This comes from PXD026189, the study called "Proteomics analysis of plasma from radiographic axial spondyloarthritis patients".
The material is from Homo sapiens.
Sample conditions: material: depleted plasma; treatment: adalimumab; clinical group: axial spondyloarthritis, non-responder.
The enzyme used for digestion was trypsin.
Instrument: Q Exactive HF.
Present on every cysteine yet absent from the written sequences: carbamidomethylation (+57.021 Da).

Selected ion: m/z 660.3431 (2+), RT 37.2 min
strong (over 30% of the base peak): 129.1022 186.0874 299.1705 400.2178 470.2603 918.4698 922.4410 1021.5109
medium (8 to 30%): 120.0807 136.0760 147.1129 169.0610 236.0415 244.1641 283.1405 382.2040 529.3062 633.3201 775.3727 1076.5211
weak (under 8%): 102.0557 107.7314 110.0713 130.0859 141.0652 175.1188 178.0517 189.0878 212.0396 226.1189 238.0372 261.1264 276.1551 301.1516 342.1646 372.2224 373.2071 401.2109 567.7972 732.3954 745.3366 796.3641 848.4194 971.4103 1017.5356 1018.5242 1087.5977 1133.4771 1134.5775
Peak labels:
ion	m/z
immonium E	102.06
immonium F	120.08
y1-H2O	129.10
y1-NH3	130.09
y1	147.11
b2-NH3	169.06
b2	186.09
y2	244.16
b3	299.17
y3	373.21
y4	529.31
y9++	567.80
y6	775.37
y7	922.44
y8	1021.51
b9	1076.52
y9	1134.58
Peptide call: GQIVFMN(deam)REPK
Confidence: high, 98%
Modified residues: deamidation on N7
Monoisotopic mass: 1318.6704 Da
Matched intensity: 54%